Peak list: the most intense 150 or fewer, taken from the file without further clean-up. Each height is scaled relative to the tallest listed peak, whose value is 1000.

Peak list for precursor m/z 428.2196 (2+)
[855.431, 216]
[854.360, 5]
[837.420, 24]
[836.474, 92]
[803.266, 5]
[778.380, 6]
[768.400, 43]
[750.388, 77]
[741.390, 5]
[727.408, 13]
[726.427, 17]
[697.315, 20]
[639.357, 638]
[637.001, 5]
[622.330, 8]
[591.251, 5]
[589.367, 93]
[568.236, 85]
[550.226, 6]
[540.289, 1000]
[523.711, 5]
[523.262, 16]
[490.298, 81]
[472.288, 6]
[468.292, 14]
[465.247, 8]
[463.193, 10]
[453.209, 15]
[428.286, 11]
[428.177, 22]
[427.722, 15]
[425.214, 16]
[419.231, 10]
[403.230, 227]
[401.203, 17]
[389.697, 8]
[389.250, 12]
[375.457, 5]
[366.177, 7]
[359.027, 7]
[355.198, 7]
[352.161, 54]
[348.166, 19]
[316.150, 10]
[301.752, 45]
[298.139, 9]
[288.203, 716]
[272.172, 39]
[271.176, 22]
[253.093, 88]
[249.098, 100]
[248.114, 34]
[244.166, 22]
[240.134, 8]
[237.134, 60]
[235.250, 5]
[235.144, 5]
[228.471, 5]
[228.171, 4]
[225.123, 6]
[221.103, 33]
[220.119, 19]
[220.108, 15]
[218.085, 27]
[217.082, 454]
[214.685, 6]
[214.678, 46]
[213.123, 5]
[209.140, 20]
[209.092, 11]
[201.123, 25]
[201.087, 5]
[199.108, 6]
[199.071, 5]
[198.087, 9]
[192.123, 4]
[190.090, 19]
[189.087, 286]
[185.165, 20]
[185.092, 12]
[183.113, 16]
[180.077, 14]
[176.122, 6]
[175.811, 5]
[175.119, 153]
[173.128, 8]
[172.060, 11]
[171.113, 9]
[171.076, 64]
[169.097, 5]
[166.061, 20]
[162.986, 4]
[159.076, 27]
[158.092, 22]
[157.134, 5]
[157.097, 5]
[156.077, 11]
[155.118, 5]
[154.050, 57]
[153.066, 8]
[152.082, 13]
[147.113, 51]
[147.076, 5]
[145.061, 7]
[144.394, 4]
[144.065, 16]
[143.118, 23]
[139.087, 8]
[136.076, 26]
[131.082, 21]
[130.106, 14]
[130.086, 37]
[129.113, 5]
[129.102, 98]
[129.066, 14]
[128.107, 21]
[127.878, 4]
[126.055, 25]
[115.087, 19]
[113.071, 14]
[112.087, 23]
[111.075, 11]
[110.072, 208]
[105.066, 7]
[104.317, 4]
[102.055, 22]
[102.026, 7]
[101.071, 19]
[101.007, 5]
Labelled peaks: {"175.12": "y1 +R", "288.20": "y2 +L", "403.23": "y3 +D", "540.29": "y4 +H", "639.36": "y5 +V", "768.40": "y6 +E", "217.08": "b2 +SE", "316.15": "b3 +V", "453.21": "b4 +H", "568.24": "b5 +D", "158.09": "y1-NH3", "271.18": "y2-NH3", "523.26": "y4-NH3", "622.33": "y5-NH3", "750.39": "y6-H2O", "199.07": "b2-H2O", "298.14": "b3-H2O", "550.23": "b5-H2O", "189.09": "a2", "425.21": "a4", "855.43": "prec", "209.14": "internal VH-CO", "237.13": "internal VH", "253.09": "internal HD", "348.17": "internal EVH-H2O", "352.16": "internal VHD", "366.18": "internal EVH", "465.25": "internal VHDL", "102.06": "imm(E)", "110.07": "imm(H)", "112.09": "imm(R-NH3)", "129.11": "imm(R)", "111.08": "imm(H) isotope", "176.12": "y1 isotope", "190.09": "a2 isotope", "218.09": "b2 isotope"}
Proposed sequence: SEVHDLR [secure, 99%]
Elemental formula: C35H58N12O13
Calculated monoisotopic mass: 854.4246 Da
Mass error: +0.0 ppm
Intensity explained: 73%
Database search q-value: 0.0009
Precursor neutral mass: 854.425 Da
Order not shown by the fragments: none

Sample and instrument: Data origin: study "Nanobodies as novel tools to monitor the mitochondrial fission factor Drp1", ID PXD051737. Source species: Homo sapiens. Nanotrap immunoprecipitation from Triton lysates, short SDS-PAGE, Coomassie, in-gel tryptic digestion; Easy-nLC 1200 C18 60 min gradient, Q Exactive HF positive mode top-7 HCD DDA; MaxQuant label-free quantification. Conditions of this sample: strain: U2OS; material: cell lysate pull-down (bound fraction); extract: nanotrap immunoprecipitation. enzyme=trypsin. Data acquired on Q Exactive HF. The software merged each recognised isotope cluster into one peak at charge 1.